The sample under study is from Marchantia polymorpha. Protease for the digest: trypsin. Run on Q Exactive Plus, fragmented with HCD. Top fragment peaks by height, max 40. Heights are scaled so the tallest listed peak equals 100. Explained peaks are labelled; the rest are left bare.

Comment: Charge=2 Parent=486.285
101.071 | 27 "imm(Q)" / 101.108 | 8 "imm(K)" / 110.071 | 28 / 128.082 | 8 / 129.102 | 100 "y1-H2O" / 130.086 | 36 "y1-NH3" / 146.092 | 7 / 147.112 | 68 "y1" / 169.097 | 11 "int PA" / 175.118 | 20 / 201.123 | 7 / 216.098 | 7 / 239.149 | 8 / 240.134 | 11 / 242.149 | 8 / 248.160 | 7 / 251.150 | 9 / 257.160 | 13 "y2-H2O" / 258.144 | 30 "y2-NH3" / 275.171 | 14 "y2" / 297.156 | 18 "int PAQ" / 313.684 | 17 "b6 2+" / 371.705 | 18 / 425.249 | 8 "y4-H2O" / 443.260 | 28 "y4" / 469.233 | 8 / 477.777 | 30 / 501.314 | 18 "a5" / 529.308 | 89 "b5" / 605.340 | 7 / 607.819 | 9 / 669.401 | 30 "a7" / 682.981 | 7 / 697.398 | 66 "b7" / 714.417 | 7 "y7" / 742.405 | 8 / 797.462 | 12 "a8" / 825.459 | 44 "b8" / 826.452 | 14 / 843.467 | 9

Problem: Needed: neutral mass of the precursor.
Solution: Applying (m/z − 1.00728) × 2 yields 970.555 Da.

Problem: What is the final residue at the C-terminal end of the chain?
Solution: Lysine (K).

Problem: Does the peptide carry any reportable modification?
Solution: None to report.

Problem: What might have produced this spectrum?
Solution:
#1 RTGTLPAQK (confidence 0.99)

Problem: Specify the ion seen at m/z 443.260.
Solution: It is y4 at m/z 443.260: the last 4 residues (PAQK), charge 1+.

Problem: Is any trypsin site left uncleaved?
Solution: The count is 1, after R1.

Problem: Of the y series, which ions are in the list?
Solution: y1, y2, y4 and y7.